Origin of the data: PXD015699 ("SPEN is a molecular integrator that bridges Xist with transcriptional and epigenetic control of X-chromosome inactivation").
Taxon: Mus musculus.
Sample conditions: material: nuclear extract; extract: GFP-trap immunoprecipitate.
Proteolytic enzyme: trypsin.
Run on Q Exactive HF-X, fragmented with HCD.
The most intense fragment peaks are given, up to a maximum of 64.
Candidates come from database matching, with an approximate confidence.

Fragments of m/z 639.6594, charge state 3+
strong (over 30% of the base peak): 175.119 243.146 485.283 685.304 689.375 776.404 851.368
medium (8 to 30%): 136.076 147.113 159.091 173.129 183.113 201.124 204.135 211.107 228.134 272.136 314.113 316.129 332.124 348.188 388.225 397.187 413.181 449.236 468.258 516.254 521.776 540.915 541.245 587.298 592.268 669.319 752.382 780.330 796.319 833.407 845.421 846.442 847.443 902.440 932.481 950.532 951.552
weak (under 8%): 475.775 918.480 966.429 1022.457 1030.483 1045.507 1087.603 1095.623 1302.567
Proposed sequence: LNWEDTAHPVTHQLQK (90%)
PTMs: none
Share of listed intensity explained: 15%
Bonds covered: 6 of 15
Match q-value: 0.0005
Observed mass: 1915.956 Da
Fragment matches: 147.113 is y1+, 159.091 is imm W, 211.107 is b2-NH3+, 228.134 is b2+, 397.187 is b3-NH3+, 475.775 is y8++, 752.382 is y13++, 845.421 is y14++, 902.440 is y15++, 1087.603 is y9+